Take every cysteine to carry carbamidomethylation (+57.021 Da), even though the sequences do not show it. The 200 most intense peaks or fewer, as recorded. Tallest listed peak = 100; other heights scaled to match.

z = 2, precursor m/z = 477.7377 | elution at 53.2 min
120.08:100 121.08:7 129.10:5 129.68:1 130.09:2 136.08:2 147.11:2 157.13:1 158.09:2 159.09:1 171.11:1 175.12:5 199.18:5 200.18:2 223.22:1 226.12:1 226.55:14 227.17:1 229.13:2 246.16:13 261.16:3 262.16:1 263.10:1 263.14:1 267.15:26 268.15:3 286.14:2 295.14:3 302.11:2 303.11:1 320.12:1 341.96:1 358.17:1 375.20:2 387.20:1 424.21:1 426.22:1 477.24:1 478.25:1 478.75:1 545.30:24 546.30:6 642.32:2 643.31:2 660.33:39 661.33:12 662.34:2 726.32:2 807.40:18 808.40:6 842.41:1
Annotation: 120.08 is imm(F); 121.08 is imm(F) isotope; 158.09 is y1-17; 171.11 is internal GL; 175.12 is y1; 229.13 is y2-17; 246.16 is y2; 263.10 is internal FD; 267.15 is a2; 268.15 is a2 isotope; 286.14 is internal DGL; 295.14 is b2; 320.12 is internal FDG; 358.17 is y3-17; 375.20 is y3; 545.30 is y5; 546.30 is y5 isotope; 642.32 is y6-18; 643.31 is y6-17; 660.33 is y6; 661.33 is y6 isotope; 662.34 is y6 2nd isotope; 807.40 is y7; 808.40 is y7 isotope
Ranked matches:
  FFDGLEAR	99%
Formula: C44H63N11O13; Theoretical neutral mass: 953.4607 Da; Precursor mass error: +0.2 ppm; Backbone bonds with an ion: 6 of 7; Residues the ladder does not order: G4-L5

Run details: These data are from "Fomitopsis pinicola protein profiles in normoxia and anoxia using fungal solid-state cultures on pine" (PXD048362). The analysed material came from Fomitopsis pinicola. The proteins had been digested by trypsin. Which instrument? Orbitrap Exploris 480.